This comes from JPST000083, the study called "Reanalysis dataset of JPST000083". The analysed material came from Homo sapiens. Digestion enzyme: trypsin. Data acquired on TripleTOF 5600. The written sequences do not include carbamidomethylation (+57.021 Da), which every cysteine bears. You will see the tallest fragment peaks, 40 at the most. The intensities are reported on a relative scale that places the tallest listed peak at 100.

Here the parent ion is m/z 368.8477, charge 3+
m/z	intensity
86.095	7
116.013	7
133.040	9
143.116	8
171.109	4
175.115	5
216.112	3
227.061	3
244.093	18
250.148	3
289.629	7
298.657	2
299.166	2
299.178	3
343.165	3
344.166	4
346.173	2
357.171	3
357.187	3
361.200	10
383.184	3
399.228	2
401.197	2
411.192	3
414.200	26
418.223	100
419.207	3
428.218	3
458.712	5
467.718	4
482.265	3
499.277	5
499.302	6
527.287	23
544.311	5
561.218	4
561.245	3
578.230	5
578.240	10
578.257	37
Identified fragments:
m/z 361.200: y_2 +WR
m/z 418.223: y_3 +G
m/z 578.257: y_4 +C
m/z 289.629: y_4^2
m/z 346.173: y_5^2 +L
m/z 467.718: y_7^2 +QD
m/z 299.166: b_3 +AVQ
m/z 414.200: b_4 +D
m/z 527.287: b_5 +L
m/z 344.166: y_2-17
m/z 401.197: y_3-17
m/z 561.218: y_4-17
m/z 458.712: y_7-18^2
m/z 143.116: a_2
m/z 244.093: internal QD
m/z 343.165: internal VQD
m/z 86.095: L/I immonium
Putative IDs: {"AVQDLCGWR": 0.99}
Mods: only the fixed ones
Chemical formula: C47H73N15O14S
Bond coverage: 6 of 8
Protein match: Protein RCC2 (RCC2, Q9P258)
Protein positions: 423-431
Species: Homo sapiens
Precursor neutral mass: 1103.521 Da
Residues whose order the peaks leave open: A1-V2, W8-R9